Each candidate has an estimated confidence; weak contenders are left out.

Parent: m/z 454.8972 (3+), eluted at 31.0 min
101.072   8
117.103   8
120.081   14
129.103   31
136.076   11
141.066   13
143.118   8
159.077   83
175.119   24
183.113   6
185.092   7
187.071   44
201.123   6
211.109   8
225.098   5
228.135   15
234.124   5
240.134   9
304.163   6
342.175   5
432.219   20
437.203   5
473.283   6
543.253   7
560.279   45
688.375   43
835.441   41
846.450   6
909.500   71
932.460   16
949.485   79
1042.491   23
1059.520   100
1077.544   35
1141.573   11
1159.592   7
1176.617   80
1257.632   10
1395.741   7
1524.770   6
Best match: DAVQNFKQQER - 99%
PTMs: none; Chemical formula: C57H91N19O20; Monoisotopic mass: 1361.6688 Da; Intensity explained: 74%; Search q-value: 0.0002; Source protein: Dynein axonemal heavy chain 9 (DNAH9, Q9NYC9); Location: 3364-3374; Species: Homo sapiens; Residues the ladder does not order: D1-A2
Matched peaks: {"b9": 1059.520, "a2": 159.077, "y9": 1176.617, "y7": 949.485, "y4": 560.279, "b2": 187.071, "y5": 688.375, "y6": 835.441, "y8": 1077.544, "y1": 175.119, "b9-NH3": 1042.491, "y3": 432.219, "y7-NH3": 932.460, "int. VQ": 228.135, "immonium F": 120.081, "immonium Q": 101.072, "y9-NH3": 1159.592, "y4-NH3": 543.253, "y2": 304.163, "int. VQN": 342.175}

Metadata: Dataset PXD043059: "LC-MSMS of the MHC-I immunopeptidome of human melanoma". Species of origin: Homo sapiens. Recorded for this sample: extract: MHC class I immunoprecipitated peptides. Protease digestion: not performed. These spectra were measured on orbitrap.